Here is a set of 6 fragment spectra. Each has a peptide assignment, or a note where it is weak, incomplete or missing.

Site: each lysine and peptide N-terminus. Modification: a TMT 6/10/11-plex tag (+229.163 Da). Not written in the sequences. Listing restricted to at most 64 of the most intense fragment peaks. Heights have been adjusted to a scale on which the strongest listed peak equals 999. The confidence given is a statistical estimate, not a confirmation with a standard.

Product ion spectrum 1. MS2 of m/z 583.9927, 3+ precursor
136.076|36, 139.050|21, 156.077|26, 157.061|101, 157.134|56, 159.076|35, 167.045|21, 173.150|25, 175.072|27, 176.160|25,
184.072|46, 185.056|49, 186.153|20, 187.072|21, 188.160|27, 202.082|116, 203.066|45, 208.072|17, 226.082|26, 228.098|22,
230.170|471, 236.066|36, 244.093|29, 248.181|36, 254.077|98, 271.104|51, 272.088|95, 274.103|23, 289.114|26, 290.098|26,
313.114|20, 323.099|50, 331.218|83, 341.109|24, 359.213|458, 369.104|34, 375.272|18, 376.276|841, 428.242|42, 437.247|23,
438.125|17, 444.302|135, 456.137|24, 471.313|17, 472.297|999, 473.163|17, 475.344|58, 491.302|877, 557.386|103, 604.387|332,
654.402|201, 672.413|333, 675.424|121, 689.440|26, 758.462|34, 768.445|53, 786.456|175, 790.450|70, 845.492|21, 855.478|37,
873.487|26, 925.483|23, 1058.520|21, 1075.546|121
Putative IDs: no confident match
Measured neutral mass: 1748.956 Da

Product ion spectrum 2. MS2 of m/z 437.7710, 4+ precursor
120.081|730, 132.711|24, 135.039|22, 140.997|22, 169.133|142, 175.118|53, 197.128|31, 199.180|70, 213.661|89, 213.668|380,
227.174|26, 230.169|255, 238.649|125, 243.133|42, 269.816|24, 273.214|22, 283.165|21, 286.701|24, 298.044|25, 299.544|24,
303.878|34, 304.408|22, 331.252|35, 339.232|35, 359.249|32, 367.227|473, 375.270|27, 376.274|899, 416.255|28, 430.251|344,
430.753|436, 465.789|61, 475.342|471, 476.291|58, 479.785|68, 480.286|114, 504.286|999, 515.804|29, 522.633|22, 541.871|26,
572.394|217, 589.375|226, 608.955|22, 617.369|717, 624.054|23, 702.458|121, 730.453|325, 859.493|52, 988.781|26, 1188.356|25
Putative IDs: {"HHLLEVAFPVK": "firm, 99%"}
Molecular formula: C78[13C]8H136N18[15N]2O18
Precursor error: -0.1 ppm
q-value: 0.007
Protein: glutamate dehydrogenase [NAD(P)(+)] (A0A289YHG5)
Measured neutral mass: 1747.055 Da
Specificity: one end was not made by the enzyme
Order not shown by the fragments: A7-F8
Peak assignments: 120.08 F immonium, 169.13 internal-PV-CO, 197.13 internal-PV, 199.18 internal-LL-CO, 227.17 internal-LL, 230.17 cleaved tag, 243.13 internal-LE, 286.70 y3 2+, 339.23 a1, 359.25 y1-NH3, 367.23 b1, 376.27 y1, 430.25 b5 2+, 475.34 y2, 476.29 a2, 479.79 b6 2+, 504.29 b2, 572.39 y3, 589.38 a3, 617.37 b3, 702.46 a4, 730.45 b4, 859.49 b5

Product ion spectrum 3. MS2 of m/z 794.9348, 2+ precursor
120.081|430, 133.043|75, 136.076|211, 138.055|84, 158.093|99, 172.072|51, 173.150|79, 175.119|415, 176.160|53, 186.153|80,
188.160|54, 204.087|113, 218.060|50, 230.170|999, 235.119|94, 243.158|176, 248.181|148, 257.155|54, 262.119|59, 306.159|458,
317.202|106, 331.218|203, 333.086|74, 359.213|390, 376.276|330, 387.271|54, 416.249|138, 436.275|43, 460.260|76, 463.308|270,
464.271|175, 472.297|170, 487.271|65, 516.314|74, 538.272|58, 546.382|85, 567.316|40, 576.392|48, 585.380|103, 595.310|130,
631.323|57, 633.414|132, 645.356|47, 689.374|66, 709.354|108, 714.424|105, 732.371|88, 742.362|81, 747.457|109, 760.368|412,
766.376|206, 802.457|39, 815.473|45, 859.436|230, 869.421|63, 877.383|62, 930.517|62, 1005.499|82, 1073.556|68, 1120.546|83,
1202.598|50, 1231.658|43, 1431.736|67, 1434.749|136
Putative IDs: no reliable match
Measured neutral mass: 1587.855 Da

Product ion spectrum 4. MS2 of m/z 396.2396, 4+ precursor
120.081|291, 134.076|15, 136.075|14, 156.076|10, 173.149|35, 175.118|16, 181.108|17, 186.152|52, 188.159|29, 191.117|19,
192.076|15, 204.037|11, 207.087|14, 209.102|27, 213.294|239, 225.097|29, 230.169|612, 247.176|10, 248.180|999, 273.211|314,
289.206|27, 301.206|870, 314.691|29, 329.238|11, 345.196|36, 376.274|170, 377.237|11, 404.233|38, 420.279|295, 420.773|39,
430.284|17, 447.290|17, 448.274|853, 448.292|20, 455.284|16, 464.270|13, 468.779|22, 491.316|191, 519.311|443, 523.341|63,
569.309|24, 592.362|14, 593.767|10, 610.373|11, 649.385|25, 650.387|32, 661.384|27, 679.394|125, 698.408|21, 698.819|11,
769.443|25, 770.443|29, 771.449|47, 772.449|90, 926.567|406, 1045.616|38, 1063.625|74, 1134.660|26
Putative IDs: {"FAARIAGASEK as its M+3 isotope": "fair, 80%"}
Measured neutral mass: 1580.929 Da (M+3 peak)
Peak assignments: 120.08 F immonium, 230.17 cleaved tag, 376.27 y1, 377.24 b1, 420.28 a2, 448.27 b2, 491.32 a3, 519.31 b3

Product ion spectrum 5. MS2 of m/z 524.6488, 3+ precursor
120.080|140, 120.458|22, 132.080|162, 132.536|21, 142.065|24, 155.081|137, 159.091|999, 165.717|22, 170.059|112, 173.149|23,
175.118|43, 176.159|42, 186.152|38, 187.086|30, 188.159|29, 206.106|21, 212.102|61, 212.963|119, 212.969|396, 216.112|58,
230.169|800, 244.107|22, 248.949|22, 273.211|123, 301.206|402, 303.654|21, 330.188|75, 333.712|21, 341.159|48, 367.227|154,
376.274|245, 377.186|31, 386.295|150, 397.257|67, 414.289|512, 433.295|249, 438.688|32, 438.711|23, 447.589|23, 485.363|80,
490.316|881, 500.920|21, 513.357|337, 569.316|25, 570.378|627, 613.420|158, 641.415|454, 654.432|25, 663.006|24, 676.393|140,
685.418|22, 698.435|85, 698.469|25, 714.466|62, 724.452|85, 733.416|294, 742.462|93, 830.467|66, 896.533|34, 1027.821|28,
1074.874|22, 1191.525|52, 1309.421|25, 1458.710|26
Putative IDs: {"ALVGATPGWGGK": "good, 90%"}
Molecular formula: C67[13C]8H120N16[15N]2O18
Precursor error: +0.5 ppm
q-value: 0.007
Protein: glutamate dehydrogenase [NAD(P)(+)] (A0A289YHG5)
Measured neutral mass: 1570.925 Da
Specificity: one end was not made by the enzyme
Order not shown by the fragments: none
Peak assignments: 155.08 internal-PG, 159.09 W immonium, 216.11 internal-GW-CO, 230.17 cleaved tag, 244.11 internal-GW, 273.21 a1, 301.21 b1, 330.19 y4-NH3 2+, 341.16 internal-PGW, 376.27 y1, 386.30 a2, 414.29 b2, 433.30 y2, 485.36 a3, 490.32 y3, 513.36 b3, 570.38 b4, 613.42 a5, 641.42 b5, 676.39 y4, 714.47 a6, 724.45 b6-H2O, 733.42 y5, 742.46 b6, 830.47 y6, 896.53 b8

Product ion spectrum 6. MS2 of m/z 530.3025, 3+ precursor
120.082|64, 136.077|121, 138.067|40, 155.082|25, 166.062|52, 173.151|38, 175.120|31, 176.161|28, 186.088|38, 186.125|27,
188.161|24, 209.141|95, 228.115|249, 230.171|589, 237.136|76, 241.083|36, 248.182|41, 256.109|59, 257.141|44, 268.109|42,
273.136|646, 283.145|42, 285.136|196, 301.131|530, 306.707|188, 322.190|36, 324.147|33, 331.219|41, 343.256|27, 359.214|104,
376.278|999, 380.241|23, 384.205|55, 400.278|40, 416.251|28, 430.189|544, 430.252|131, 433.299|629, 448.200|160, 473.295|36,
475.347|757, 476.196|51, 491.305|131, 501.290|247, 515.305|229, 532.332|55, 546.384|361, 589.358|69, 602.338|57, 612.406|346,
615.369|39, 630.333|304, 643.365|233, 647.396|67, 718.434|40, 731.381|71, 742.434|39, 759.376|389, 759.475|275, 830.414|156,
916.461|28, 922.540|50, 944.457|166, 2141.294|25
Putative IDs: unknown
Measured neutral mass: 1587.886 Da

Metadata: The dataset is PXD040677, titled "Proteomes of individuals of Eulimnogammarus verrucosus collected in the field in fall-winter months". Origin (species): Eulimnogammarus verrucosus. Seasonal, sex-specific whole-body proteome dynamics of the winter-reproducing Lake Baikal amphipod Eulimnogammarus verrucosus were studied in field-collected adults sampled in September, November, December, January and June. Animals were multiplexed with TMT 10-plex labelling. The proteins had been digested by trypsin. Mass spectrometer used: Q Exactive HF. Peaks come from MaxQuant's processed lists, in which most multiply charged fragments are given as 1+.